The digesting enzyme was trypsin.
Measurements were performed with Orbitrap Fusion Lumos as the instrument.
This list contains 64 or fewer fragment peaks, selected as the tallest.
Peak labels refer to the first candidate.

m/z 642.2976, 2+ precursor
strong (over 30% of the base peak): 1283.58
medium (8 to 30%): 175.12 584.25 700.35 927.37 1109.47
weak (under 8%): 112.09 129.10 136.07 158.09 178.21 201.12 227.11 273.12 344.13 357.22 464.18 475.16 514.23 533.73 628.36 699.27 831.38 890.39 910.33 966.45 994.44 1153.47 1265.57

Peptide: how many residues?
Peptide length = 10 residues.

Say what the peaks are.
175.12 is y_1, 584.25 is y_4, 699.27 is y_5, 927.37 is y_7, 464.18 is y_7++, 201.12 is b_2, 357.22 is b_3, 700.35 is b_6, 831.38 is b_7, 994.44 is b_8, 1109.47 is b_9, 158.09 is y_1-NH3, 273.12 is y_2-NH3, 910.33 is y_7-NH3, 533.73 is y_8-NH3++, 1153.47 is y_9-NH3, 966.45 is a_8, 1283.58 is p, 344.13 is internal PMD, 112.09 is Imm-R-NH3, 136.07 is Imm-Y

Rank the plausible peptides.
- ISRPMDMYDR | 0.99

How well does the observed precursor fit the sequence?
Calculated m/z: 642.2972; error: +0.6 ppm.

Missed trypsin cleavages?
No site was missed.

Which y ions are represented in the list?
y1, y4, y5 and y7.